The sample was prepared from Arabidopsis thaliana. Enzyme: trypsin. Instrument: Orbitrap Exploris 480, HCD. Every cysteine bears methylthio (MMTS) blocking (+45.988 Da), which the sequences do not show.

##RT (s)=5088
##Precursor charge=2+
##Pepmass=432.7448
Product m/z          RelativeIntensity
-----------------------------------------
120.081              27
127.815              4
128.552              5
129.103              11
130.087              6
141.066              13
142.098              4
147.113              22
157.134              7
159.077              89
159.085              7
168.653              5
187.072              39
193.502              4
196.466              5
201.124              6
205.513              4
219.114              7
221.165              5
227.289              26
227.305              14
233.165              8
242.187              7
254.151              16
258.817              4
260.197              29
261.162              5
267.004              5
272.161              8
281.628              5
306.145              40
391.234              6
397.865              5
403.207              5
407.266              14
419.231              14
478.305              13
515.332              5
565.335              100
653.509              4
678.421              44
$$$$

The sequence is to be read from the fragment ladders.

Precursor m/z = 432.7448, charge = 2+, neutral mass = 863.475 Da.

The y series goes from the C-terminus, and its starting value is water plus a proton (19.018):
y1 147.113: +128.095 = K
y2 260.197: +113.084 = L/I
y3 407.266: +147.069 = F
y4 478.305: +71.039 = A
y5 565.335: +87.030 = S
y6 678.421: +113.086 = L/I
From the final y ion to the full peptide (MH+): 186.06 = a gap (could be W, or A + D, or E + G, in either order)

What the steps support is {186.06}LSAFLK; they leave the rest open. Each L may be isoleucine.

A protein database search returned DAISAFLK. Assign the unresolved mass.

DA accounts for the 186.06 gap (calc. 186.064).
Its calculated mass is 863.475 Da, and the precursor gives 863.475.

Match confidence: 99%
Peak labels: 120.08 is imm. F; 129.10 is y1-H2O+; 130.09 is y1-NH3+; 147.11 is y1+; 159.08 is a2+; 187.07 is b2+; 201.12 is internal IS; 219.11 is internal AF; 233.17 is internal FL-CO; 242.19 is y2-H2O+; 260.20 is y2+; 261.16 is internal FL; 272.16 is a3+; 306.15 is internal SAF; 407.27 is y3+; 419.23 is internal ISAF; 478.31 is y4+; 565.34 is y5+; 678.42 is y6+